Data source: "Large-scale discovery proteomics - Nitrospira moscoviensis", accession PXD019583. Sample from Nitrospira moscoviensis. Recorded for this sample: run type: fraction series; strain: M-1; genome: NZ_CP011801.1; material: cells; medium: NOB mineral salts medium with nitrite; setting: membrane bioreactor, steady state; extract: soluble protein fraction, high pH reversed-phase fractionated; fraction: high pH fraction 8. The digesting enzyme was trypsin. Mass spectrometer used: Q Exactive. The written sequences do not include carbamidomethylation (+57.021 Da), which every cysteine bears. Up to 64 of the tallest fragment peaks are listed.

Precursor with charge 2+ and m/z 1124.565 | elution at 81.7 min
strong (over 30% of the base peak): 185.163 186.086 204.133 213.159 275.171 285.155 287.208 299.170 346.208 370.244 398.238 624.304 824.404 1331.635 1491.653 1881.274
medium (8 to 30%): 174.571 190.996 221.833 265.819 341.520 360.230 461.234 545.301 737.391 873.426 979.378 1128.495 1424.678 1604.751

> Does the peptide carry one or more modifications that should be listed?
Nope.

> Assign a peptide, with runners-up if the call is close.
VLGQVFLCPCHLSIYDAAGK [very strong]

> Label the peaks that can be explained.
185.163: a2
186.086: GQ internal
204.133: y2
213.159: b2
275.171: y3
285.155: GQV internal
299.170: LGQ internal
346.208: y4
360.230: VFL internal
370.244: a4
398.238: b4
461.234: y5
824.404: y8
1331.635: y12
1491.653: y13
1604.751: y14

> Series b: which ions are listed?
b2 and b4.

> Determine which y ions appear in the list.
y2, y3, y4, y5, y8, y12, y13 and y14.

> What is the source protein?
Putative Quinol-cytochrome c reductase, FeS subunit, modulated with PRC-barrel (Modular protein) (NITMOv2_0734, A0A0K2G8A8), residues 252 to 271.